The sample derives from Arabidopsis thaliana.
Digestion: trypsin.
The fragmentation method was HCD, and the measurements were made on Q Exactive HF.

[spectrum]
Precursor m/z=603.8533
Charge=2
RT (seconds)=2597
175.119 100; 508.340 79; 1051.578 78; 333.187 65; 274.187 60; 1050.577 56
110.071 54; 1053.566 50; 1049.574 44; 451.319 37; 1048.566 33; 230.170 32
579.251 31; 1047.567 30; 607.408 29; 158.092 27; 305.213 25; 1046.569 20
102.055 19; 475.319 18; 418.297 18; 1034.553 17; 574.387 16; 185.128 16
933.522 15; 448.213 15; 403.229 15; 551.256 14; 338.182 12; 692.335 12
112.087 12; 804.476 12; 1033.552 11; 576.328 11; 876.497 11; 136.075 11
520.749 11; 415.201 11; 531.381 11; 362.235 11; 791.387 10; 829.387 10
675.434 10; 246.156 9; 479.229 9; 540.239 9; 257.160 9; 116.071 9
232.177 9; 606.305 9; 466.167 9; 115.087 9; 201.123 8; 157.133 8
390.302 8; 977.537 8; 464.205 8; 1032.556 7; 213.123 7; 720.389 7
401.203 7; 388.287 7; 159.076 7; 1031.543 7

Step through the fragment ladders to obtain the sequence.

Precursor (2+) at m/z 603.8533: neutral mass 1205.692 Da.

y ladder, read from the C-terminal end, beginning with water plus a proton (19.018):
y1 175.119: +156.101 = R
y2 274.187: +99.068 = V
y3 403.229: +129.042 = E
The whole peptide (MH+) lies 803.47 above the last y ion, matching a stretch of undetermined residues

The b ladder begins at 1.007 (a proton) and is read from the N-terminus:
b1 362.235: +361.228 = G with the terminal +304.21
b2 475.319: +113.084 = L/I
b3 574.387: +99.068 = V
b4 675.434: +101.047 = T
b5 804.476: +129.042 = E
b6 933.522: +129.046 = E
Last b ion to whole peptide (MH+, less water): 255.17 = a gap that could be R + V

matched_peptide = [TMTpro]-GLVTEEVR; calculated_mass = 1205.694 Da. Telling L from I takes more than these masses.

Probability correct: 99%
Fragment annotation:
102.055: E immonium
112.087: R-NH3 immonium
158.092: y1-NH3
175.119: y1
257.160: y2-NH3
274.187: y2
305.213: whole tag
362.235: b1
403.229: y3
475.319: b2
574.387: b3
675.434: b4
804.476: b5
933.522: b6
Looks chimeric with: [TMTpro]-ILTEDSAR (2+), giving y2 246.156, y3 333.187, y4 448.213, b2 531.381, y7 791.387, b5 876.497